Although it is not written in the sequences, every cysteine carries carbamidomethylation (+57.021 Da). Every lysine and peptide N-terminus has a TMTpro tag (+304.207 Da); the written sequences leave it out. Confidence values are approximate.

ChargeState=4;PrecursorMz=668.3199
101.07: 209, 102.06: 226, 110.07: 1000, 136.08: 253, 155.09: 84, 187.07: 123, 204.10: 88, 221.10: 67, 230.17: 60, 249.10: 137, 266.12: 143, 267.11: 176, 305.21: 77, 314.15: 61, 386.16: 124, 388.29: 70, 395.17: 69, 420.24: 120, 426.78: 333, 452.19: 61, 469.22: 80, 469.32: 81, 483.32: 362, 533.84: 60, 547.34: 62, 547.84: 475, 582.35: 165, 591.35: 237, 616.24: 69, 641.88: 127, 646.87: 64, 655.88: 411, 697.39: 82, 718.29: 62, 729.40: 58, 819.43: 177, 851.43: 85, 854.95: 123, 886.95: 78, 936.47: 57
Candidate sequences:
#1 DKLESEM[Oxidation]EDAYHEHQAN (99%)
Mods: oxidation on M7 | Calculated monoisotopic mass: 2669.2525 Da | Error: -0.7 ppm | Backbone bonds with an ion: 11 of 16 | Source protein: Splicing factor, proline- and glutamine-rich (SFPQ, P23246) | Location: 517-533 | Termini: one end was not made by the enzyme | Order not shown by the fragments: E8-D9, Y11-E13, H14-Q15, A16-N17
Assigned peaks:
101.07: 209 "immonium Q", 102.06: 226 "immonium E", 110.07: 1000 "immonium H", 136.08: 253 "immonium Y", 155.09: 84 "unassigned", 187.07: 123 "y(2)-NH3", 204.10: 88 "y(2)", 221.10: 67 "unassigned", 230.17: 60 "unassigned", 249.10: 137 "internal-HE-H2O", 266.12: 143 "internal-HQ", 267.11: 176 "internal-HE", 305.21: 77 "whole tag", 314.15: 61 "y(3)-H2O", 386.16: 124 "unassigned", 388.29: 70 "unassigned", 395.17: 69 "internal-EHQ", 420.24: 120 "b(1)", 426.78: 333 "b(2)++", 452.19: 61 "y(4)-NH3", 469.22: 80 "y(4)", 469.32: 81 "unassigned", 483.32: 362 "b(3)++", 533.84: 60 "unassigned", 547.34: 62 "unassigned", 547.84: 475 "b(4)++", 582.35: 165 "b(5)-H2O++", 591.35: 237 "b(5)++", 616.24: 69 "unassigned", 641.88: 127 "unassigned", 646.87: 64 "b(6)-H2O++", 655.88: 411 "b(6)++", 697.39: 82 "unassigned", 718.29: 62 "y(6)-NH3", 729.40: 58 "b(7)++", 819.43: 177 "unassigned", 851.43: 85 "b(9)++", 854.95: 123 "unassigned", 886.95: 78 "b(10)++", 936.47: 57 "unassigned"

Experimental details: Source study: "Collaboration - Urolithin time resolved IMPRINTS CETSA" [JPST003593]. Taxon: Homo sapiens. Sample conditions: strain: HEK293; material: cells; fraction: 2. The proteins had been digested by trypsin. Acquired on Q Exactive with HCD.